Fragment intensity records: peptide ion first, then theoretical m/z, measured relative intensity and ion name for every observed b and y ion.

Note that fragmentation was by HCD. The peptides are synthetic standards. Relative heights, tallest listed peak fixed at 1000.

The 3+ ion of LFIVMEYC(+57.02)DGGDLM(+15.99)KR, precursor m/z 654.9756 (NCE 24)
175.119 : 52 y1 | 261.160 : 505 b2
374.244 : 150 b3 | 473.312 : 44 b4
534.234 : 47 y9²⁺ | 615.766 : 110 y10²⁺
680.287 : 174 y11²⁺ | 733.395 : 19 b6
745.807 : 675 y12²⁺ | 792.403 : 70 y7
795.341 : 708 y13²⁺ | 851.883 : 1000 y14²⁺
907.430 : 39 y8 | 925.418 : 160 y15²⁺
1067.461 : 31 y9

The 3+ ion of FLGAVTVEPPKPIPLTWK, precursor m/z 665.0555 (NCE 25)
147.113 : 15 y1 | 261.160 : 220 b2
318.181 : 65 b3 | 333.192 : 13 y2
389.218 : 45 b4 | 434.240 : 7 y3
488.287 : 26 b5 | 588.861 : 85 y10²⁺
644.377 : 39 y5 | 653.382 : 18 y11²⁺
702.916 : 30 y12²⁺ | 753.440 : 198 y13²⁺
802.974 : 175 y14²⁺ | 817.445 : 10 b8
838.493 : 62 y15²⁺ | 854.513 : 15 y7
867.003 : 1000 y16²⁺ | 923.545 : 80 y17²⁺
1176.714 : 44 y10 | 1305.757 : 12 y11

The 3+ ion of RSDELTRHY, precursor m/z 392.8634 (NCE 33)
182.081 : 187 y1 | 244.140 : 69 b2
288.648 : 20 y4²⁺ | 319.140 : 179 y2
345.190 : 32 y5²⁺ | 359.167 : 1000 b3
409.711 : 11 y6²⁺ | 429.725 : 326 b7²⁺
475.241 : 141 y3 | 488.210 : 713 b4
498.254 : 67 b8²⁺ | 510.741 : 16 y8²⁺
576.289 : 519 y4 | 601.294 : 88 b5
689.373 : 85 y5 | 702.342 : 81 b6
818.416 : 21 y6 | 858.443 : 43 b7

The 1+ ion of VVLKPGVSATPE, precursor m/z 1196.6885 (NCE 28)
199.144 : 102 b2 | 245.113 : 42 y2
312.228 : 75 b3 | 346.161 : 24 y3
440.323 : 36 b4 | 537.376 : 44 b5
594.397 : 48 b6 | 693.466 : 214 b7
757.373 : 1000 y8 | 780.498 : 70 b8
851.535 : 141 b9 | 885.468 : 182 y9
952.583 : 601 b10 | 998.552 : 93 y10

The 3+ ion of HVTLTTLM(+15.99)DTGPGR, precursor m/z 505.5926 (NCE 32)
165.100 : 50 y3²⁺ | 175.119 : 101 y1
232.140 : 55 y2 | 237.135 : 505 b2
329.193 : 214 y3 | 338.182 : 176 b3
375.166 : 84 y7²⁺ | 386.215 : 695 y4
431.708 : 45 y8²⁺ | 451.266 : 173 b4
487.262 : 907 y5 | 552.314 : 138 b5
602.289 : 1000 y6 | 642.319 : 28 b12²⁺
653.362 : 356 b6 | 749.325 : 646 y7
766.446 : 145 b7 | 862.409 : 50 y8
963.456 : 28 y9

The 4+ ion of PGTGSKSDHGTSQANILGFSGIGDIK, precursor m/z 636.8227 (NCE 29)
147.113 : 76 y1 | 155.081 : 41 b2
260.197 : 95 y2 | 375.224 : 20 y3
414.190 : 30 b13³⁺ | 418.729 : 32 y8²⁺
432.245 : 88 y4 | 437.869 : 34 b14³⁺
447.240 : 16 y9²⁺ | 475.883 : 273 b15³⁺
503.782 : 64 y10²⁺ | 513.578 : 117 b16³⁺
545.329 : 23 y5 | 551.273 : 17 b17³⁺
556.752 : 15 b12²⁺ | 560.324 : 37 y11²⁺
570.280 : 29 b18³⁺ | 602.351 : 182 y6
620.781 : 99 b13²⁺ | 656.300 : 225 b14²⁺
689.383 : 274 y7 | 713.321 : 1000 b15²⁺
730.337 : 34 b8 | 769.863 : 503 b16²⁺
797.403 : 25 y24³⁺ | 826.405 : 104 b17²⁺
836.451 : 128 y8 | 854.916 : 148 b18²⁺
893.473 : 647 y9 | 1006.557 : 162 y10

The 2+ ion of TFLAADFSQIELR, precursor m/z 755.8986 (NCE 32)
175.119 : 177 y1 | 249.123 : 1000 b2
288.203 : 140 y2 | 362.207 : 373 b3
417.246 : 95 y3 | 433.245 : 82 b4
530.330 : 83 y4 | 619.309 : 26 b6
658.388 : 76 y5 | 745.420 : 322 y6
766.377 : 41 b7 | 892.489 : 420 y7
1007.516 : 517 y8 | 1078.553 : 628 y9
1149.590 : 669 y10 | 1262.674 : 324 y11

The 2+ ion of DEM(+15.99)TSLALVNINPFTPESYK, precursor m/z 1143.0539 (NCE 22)
147.113 : 20 y1 | 310.176 : 53 y2
392.112 : 41 b3 | 397.208 : 69 y3
493.160 : 61 b4 | 580.192 : 67 b5
623.304 : 1000 y5 | 693.276 : 94 b6
724.351 : 174 y6 | 764.313 : 366 b7
877.397 : 410 b8 | 968.472 : 565 y8
976.466 : 497 b9 | 1082.515 : 667 y9
1090.509 : 109 b10 | 1195.599 : 158 y10
1203.593 : 477 b11 | 1309.642 : 820 y11
1317.635 : 180 b12 | 1408.711 : 445 y12
1414.688 : 15 b13 | 1521.795 : 291 y13
1561.757 : 35 b14 | 1592.832 : 290 y14
1662.804 : 178 b15 | 1705.916 : 59 y15
1792.948 : 15 y16

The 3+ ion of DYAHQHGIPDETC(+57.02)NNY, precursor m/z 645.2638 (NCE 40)
182.081 : 953 y1 | 279.098 : 390 b2
296.124 : 65 y2 | 350.135 : 64 b3
376.659 : 229 b6²⁺ | 405.170 : 736 b7²⁺
461.712 : 370 b8²⁺ | 487.194 : 345 b4
567.752 : 205 b10²⁺ | 615.252 : 470 b5
632.273 : 46 b11²⁺ | 752.311 : 236 b6
809.333 : 1000 b7 | 922.417 : 835 b8
1263.539 : 52 b11

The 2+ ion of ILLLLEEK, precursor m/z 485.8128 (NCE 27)
147.113 : 17 y1 | 227.175 : 740 b2
276.155 : 97 y2 | 316.187 : 2 y5²⁺
340.259 : 142 b3 | 372.729 : 33 y6²⁺
405.198 : 72 y3 | 429.271 : 16 y7²⁺
453.344 : 23 b4 | 518.282 : 196 y4
566.428 : 3 b5 | 631.366 : 290 y5
695.470 : 2 b6 | 744.450 : 1000 y6
857.534 : 215 y7